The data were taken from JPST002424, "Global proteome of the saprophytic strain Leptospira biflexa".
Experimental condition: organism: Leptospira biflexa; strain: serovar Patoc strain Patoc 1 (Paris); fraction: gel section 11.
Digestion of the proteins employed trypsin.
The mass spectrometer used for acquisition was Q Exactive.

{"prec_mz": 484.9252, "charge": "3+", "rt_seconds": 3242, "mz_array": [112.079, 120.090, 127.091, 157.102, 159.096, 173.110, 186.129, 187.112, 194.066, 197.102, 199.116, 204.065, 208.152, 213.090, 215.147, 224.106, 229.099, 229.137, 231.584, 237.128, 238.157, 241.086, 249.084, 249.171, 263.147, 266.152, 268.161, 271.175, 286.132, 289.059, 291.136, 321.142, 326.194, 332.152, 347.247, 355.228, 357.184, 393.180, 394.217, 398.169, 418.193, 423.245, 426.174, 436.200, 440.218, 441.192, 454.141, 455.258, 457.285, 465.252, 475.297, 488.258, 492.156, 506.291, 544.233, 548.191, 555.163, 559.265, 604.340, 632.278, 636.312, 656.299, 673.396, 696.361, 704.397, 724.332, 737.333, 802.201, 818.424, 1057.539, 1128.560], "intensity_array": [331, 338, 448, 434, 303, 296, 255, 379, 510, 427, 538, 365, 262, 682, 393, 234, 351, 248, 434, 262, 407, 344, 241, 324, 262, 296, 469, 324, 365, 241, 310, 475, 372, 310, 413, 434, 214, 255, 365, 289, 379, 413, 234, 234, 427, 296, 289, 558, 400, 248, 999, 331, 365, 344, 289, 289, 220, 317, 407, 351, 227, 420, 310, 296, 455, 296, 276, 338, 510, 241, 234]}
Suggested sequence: NPIYFDVEEAKK [90%]
Formula: C67H101N15O21
Share of listed intensity explained: 14%
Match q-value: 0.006
Neutral mass: 1451.754 Da
Order taken from the database: N1-I3, D6-V7, E9-K12
Peak annotations: 475.297 [y4]; 238.157 [y4^2+]; 604.340 [y5]; 818.424 [y7]; 1128.560 [y9]; 488.258 [b4]; 457.285 [y4-H2O]; 229.137 [y4-H2O^2+]